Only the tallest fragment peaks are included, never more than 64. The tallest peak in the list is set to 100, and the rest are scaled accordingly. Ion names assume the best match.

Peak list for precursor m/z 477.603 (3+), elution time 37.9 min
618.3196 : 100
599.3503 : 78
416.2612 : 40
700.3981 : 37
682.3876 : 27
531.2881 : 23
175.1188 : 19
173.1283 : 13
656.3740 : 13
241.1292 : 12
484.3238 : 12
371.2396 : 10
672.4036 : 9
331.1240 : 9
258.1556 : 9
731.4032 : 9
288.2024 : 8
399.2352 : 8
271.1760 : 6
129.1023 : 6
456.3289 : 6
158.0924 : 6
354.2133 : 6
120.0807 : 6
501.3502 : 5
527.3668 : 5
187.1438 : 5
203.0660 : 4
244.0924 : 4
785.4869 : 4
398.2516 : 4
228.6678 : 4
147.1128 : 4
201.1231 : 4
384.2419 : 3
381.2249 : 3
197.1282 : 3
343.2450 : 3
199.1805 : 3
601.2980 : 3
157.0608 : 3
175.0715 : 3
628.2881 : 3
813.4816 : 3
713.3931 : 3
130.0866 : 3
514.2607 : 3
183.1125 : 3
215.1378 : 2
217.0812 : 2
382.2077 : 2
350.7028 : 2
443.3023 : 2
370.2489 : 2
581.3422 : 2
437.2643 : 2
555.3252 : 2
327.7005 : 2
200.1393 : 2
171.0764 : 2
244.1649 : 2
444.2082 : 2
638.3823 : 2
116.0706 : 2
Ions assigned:
y1 +R: 175.12
y2 +I: 288.20
y3 +Q: 416.26
y4 +D: 531.29
y5 +S: 618.32
y6 +L: 731.40
b2 +TR: 258.16
b3 +L: 371.24
b4 +L: 484.32
b5 +D: 599.35
b6 +T: 700.40
b6^2+: 350.70
b7 +L: 813.48
y1-17: 158.09
y2-17: 271.18
y3-18: 398.25
y3-17: 399.24
y4-17: 514.26
y5-17: 601.30
y6-18: 713.39
y11-18^2+: 656.37
b2-17: 241.13
b3-17: 354.21
b5-18: 581.34
b6-18: 682.39
a3: 343.25
a4: 456.33
a6: 672.40
a7: 785.49
int(LS-28): 173.13
int(SD-28): 175.07
int(LS-18): 183.11
int(TL-28): 187.14
int(TL-18): 197.13
int(LS): 201.12
int(SD): 203.07
int(TL): 215.14
int(DT): 217.08
int(DQ): 244.09
int(SDQ): 331.12
int(LSDQ): 444.21
Best match: TRLLDTLSDQIR
Confidence: 99%
Other possibilities: none in contention
Monoisotopic mass: 1429.7889 Da
Matched intensity: 88%
Observed mass: 1429.787 Da

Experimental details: The sample: run type: standard. Precursors were fragmented using HCD. Origin: chemical peptide synthesis.